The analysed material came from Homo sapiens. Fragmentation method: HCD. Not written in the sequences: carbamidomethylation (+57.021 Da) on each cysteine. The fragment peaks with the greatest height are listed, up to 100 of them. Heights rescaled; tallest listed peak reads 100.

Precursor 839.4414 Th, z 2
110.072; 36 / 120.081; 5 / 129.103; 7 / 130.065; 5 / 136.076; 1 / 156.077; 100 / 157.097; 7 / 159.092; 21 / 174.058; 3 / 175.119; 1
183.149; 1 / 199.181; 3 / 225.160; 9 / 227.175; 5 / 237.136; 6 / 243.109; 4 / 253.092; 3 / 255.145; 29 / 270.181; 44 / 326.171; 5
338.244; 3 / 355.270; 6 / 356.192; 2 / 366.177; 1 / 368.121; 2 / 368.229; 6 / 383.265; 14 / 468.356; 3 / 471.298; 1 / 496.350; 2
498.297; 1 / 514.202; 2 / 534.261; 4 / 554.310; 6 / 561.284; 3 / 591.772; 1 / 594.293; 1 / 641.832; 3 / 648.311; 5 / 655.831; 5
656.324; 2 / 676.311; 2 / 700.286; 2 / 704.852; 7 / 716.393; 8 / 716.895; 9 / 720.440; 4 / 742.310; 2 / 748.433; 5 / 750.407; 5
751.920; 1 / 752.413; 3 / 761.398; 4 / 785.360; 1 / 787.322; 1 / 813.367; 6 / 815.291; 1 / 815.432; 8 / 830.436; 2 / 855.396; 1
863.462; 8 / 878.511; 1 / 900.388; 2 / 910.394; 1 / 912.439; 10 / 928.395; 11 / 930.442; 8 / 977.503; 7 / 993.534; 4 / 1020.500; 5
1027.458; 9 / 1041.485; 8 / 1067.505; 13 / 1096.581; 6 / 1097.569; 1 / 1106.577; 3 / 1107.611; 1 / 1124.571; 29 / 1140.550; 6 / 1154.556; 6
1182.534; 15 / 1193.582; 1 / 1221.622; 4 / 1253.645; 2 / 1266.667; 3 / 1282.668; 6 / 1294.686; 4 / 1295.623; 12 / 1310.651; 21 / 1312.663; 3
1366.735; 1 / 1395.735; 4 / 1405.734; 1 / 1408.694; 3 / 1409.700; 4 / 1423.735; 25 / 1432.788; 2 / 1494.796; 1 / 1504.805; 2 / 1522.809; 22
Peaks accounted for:
imm. H	110.072
imm. F	120.081
a2	129.103
y1	156.077
b2	157.097
imm. W	159.092
LL-CO internal	199.181
LL internal	227.175
y2-H2O	237.136
DH internal	253.092
y2	255.145
b3	270.181
a4	355.270
LDH internal	366.177
DHD internal	368.121
y3	368.229
b4	383.265
a5	468.356
b5	496.350
y9 2+	534.261
y4	554.310
y10 2+	591.772
y11 2+	648.311
b12 2+	655.831
y12 2+	704.852
a7	720.440
b7	748.433
y13 2+	761.398
y7	815.432
precursor-H2O 2+	830.436
b8	863.462
y8-H2O	912.439
y8	930.442
b10	977.503
y9	1067.505
a11	1096.581
b11-H2O	1106.577
b11	1124.571
y10	1182.534
y11	1295.623
b12	1310.651
a13	1395.735
b13-H2O	1405.734
y12	1408.694
y12 isotope	1409.700
b13	1423.735
b14-H2O	1504.805
b14	1522.809
Top hit: GVLLLDHDGGFWLVH (prob. 0.99)
PTMs: none; Mass error: +0.5 ppm; Backbone bonds with an ion: 12 of 14; Taxon: Homo sapiens; Observed mass: 1676.868 Da